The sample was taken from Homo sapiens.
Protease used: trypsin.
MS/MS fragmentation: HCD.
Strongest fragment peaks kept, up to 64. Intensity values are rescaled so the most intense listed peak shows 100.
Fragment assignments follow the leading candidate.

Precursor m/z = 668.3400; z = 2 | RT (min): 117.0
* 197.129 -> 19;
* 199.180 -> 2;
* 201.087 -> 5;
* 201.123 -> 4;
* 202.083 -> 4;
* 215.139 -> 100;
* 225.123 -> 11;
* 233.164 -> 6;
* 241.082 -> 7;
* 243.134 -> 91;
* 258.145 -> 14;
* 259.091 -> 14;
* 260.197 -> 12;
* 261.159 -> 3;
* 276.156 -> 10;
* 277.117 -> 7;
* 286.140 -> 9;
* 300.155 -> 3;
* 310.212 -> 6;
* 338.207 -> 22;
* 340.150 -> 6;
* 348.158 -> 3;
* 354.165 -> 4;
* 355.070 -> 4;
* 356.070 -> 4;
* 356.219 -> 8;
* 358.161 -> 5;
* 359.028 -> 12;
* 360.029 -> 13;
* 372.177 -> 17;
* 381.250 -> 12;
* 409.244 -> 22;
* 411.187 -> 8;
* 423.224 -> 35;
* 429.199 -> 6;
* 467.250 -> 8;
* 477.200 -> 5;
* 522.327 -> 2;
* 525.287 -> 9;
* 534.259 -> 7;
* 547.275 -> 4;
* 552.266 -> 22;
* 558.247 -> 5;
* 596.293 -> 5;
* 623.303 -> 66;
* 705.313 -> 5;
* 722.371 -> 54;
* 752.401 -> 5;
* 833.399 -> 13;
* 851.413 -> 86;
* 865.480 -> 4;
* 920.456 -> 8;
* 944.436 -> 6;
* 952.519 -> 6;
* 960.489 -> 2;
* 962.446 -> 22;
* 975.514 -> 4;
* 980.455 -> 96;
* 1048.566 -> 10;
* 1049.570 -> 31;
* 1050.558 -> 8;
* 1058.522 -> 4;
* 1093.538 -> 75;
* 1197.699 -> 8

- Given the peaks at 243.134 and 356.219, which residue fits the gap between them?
  A gap of 113.085 fits leucine or isoleucine (L/I), residue mass 113.084.

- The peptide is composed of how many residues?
  Residue count: 11.

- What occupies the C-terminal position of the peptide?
  Residue: lysine (K).

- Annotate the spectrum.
  - a2, 215.139
- y8, 980.455
- b2, 243.134
- y7, 851.413
- y9, 1093.538
- y5, 623.303
- y6, 722.371
- y3, 423.224
- b3-H2O, 338.207
- y8-H2O, 962.446
- y4, 552.266
- int. LEQ(deam), 372.177
- y2-H2O, 258.145
- int. EQ(deam), 259.091
- y7-H2O, 833.399
- b2-H2O, 225.123
- y2, 276.156
- b4-H2O, 467.250
- b3, 356.219
- y4-H2O, 534.259
- int. EF, 277.117
- int. EQ(deam)-H2O, 241.082
- int. EQ(deam)V-H2O, 340.150
- int. EQ(deam)VA, 429.199
- int. AE, 201.087
- int. AEFE, 477.200
- b5-H2O, 596.293
- int. EQ(deam)V, 358.161
- int. LEQ(deam)-H2O, 354.165
- y9²⁺, 547.275
- int. Q(deam)VA, 300.155

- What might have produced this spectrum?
  ELLEQ(deam)VAEFEK
Est. probability: 99%

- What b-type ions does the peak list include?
  b2 and b3.